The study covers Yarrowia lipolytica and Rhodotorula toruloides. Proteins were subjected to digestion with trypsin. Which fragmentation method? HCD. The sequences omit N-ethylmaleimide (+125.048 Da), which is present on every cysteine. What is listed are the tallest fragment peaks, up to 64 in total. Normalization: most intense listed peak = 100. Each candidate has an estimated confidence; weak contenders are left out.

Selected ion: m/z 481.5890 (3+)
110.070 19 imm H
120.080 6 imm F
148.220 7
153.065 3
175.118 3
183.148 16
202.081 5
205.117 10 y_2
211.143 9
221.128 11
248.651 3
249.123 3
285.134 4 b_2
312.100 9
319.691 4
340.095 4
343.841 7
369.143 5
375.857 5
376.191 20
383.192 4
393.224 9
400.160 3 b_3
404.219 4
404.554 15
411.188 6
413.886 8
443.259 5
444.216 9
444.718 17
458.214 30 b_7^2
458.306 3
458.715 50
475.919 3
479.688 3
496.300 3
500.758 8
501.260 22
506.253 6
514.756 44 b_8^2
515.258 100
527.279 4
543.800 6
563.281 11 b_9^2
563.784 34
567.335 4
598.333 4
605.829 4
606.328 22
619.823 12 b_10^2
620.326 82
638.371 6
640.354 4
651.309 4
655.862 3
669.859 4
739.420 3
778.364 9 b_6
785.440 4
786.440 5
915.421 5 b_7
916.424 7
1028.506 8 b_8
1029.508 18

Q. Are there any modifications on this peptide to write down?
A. The answer is no.

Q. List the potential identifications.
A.
1) HFDHIQHLPLVS (prob. 99%)

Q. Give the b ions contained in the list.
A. b2, b3, b6, b7, b8, b9 and b10.